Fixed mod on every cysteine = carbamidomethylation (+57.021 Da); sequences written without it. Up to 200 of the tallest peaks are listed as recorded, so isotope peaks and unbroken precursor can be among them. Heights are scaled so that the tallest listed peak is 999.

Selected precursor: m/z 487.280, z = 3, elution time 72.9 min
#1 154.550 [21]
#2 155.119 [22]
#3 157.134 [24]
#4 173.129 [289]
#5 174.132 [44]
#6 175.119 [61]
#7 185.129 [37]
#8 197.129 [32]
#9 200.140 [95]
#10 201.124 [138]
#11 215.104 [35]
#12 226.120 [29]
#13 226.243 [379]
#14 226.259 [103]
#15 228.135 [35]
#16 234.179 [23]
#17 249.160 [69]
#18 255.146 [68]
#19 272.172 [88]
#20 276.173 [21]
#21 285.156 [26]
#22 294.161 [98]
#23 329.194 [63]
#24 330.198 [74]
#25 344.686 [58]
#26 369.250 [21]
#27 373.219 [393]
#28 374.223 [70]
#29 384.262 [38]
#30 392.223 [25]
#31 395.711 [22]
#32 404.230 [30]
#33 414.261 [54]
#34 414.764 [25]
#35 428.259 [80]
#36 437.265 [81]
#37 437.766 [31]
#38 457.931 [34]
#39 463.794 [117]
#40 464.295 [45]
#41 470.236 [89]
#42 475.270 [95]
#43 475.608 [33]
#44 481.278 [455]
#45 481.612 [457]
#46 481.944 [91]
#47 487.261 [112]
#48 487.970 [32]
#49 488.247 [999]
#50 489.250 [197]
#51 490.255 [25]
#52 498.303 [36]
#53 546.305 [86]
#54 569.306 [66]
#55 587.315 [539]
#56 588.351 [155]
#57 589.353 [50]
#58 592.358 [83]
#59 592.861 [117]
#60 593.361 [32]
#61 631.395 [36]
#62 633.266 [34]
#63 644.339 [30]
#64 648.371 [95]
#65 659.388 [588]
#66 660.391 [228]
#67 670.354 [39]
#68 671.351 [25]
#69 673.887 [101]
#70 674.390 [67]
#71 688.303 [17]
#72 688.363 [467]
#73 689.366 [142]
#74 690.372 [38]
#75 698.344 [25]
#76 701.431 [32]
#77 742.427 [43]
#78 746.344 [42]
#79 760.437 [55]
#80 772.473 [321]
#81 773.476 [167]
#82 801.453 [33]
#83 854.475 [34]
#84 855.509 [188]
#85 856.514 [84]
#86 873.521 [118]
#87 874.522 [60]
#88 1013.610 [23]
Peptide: AGFKAIALTVDTPR (99%)
Calculated monoisotopic mass: 1458.8195 Da
Backbone bonds with an ion: 10 of 13
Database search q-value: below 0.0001
Peak annotations: y(1) = 175.119, y(2) = 272.172, y(3) = 373.219, y(5) = 587.315, y(5)^2 = 294.161, y(6) = 688.363, y(6)^2 = 344.686, y(7) = 801.453, y(11)^2 = 592.861, b(4) = 404.230, b(5) = 475.270, b(6) = 588.351, b(7) = 659.388, b(7)^2 = 330.198, b(8) = 772.473, b(9) = 873.521, b(9)^2 = 437.265, y(2)-17 = 255.146, y(4)-18 = 470.236, y(5)-18 = 569.306, y(5)-18^2 = 285.156, y(6)-18 = 670.354, y(7)-18^2 = 392.223, y(8)-18 = 854.475, b(9)-18 = 855.509, b(9)-18^2 = 428.259, a(7) = 631.395, p-18^3 = 481.278, int AI-28 = 157.134, int TV-28 = 173.129, int AI = 185.129, int KA = 200.140, int TV = 201.124, int VD = 215.104, int FK = 276.173, int AIAL = 369.250, int KAIA = 384.262, int TV-28+i = 174.132, y(3)+i = 374.223, b(9)^2+i = 437.766, p-18^3+i = 481.612, p-18^3+2i = 481.944, b(6)+i = 589.353, y(11)^2+i = 593.361, b(7)+i = 660.391, y(6)-18+i = 671.351, y(6)+i = 689.366, y(6)+2i = 690.372, b(8)+i = 773.476, b(9)-18+i = 856.514, b(9)+i = 874.522

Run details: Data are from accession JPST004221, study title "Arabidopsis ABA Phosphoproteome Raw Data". Organism of origin: Arabidopsis thaliana. Sample conditions: strain: Col-0; genotype: wild type; material: shoot; treatment: abscisic acid (ABA); dose: 50 µM; time: 90 min; extract: phosphopeptide enrichment (HAMMOC). The digesting enzyme was trypsin. For these measurements the instrument was Q Exactive and fragmentation was done by HCD.